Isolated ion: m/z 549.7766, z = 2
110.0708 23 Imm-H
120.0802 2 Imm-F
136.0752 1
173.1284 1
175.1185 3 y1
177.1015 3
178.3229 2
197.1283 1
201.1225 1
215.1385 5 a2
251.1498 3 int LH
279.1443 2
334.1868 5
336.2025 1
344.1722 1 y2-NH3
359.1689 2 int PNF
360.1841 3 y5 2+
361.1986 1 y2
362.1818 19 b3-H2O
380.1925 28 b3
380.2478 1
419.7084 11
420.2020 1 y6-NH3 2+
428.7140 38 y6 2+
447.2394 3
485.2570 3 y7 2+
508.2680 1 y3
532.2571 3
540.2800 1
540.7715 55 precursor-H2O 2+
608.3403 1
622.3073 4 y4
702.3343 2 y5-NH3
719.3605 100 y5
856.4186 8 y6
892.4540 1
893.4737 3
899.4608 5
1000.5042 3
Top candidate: ELHPNFWR
Confidence in the match: high
Runners-up: none found
PTMs: none; Calculated monoisotopic mass: 1097.5407 Da; Bonds covered: 7 of 7; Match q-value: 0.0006; Termini: one end was not made by the enzyme

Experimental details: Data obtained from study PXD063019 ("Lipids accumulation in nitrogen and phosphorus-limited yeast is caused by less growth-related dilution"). Organisms in this study: Yarrowia lipolytica and Rhodotorula toruloides. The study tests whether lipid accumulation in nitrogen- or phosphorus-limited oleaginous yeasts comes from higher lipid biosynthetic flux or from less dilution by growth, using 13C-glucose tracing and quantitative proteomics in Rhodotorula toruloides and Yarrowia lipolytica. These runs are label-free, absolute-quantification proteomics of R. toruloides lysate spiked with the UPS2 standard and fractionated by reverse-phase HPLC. The sample: strain: IFO0880; material: cells; method: label-free data-dependent acquisition, Orbitrap Fusion Lumos. The digestion used trypsin. Fragmentation mode: HCD.